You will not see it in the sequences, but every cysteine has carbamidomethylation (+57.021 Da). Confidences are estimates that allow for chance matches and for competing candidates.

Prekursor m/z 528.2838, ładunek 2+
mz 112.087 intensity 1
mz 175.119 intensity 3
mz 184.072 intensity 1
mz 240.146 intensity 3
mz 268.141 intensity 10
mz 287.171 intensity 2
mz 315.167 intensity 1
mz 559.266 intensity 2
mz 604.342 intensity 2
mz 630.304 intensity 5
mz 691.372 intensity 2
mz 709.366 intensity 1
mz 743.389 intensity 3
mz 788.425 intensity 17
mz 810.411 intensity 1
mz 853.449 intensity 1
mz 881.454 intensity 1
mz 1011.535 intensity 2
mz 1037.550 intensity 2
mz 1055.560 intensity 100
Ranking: {"[-17.0265]-QRPSGSLTAR": "99%"}
PTMs: cyclisation to pyroglutamate on the N-terminus | Formula: C43H74N16O15 | Error: +1.0 ppm | Matched intensity: 88% | Measured neutral mass: 1054.553 Da | Residues the ladder does not order: Q1-R2, G5-L7
Peaks accounted for: 1055.56 parent, 788.43 y8, 268.14 b2, 175.12 y1, 240.15 a2, 691.37 y7, 604.34 y6, 881.45 b9, 853.45 a9, 112.09 immonium R-NH3, 810.41 b8, 709.37 b7

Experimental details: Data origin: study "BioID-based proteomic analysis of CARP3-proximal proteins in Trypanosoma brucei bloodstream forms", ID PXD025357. The analysed material came from Trypanosoma brucei. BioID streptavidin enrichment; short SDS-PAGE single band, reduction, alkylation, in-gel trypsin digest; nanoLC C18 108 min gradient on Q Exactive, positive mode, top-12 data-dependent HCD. Conditions of this sample: material: cells; time: bloodstream form. The protease used was trypsin. What were the spectra measured on? Q Exactive. Multiply charged fragments may be listed at their singly charged m/z, since the data were charge-deconvoluted.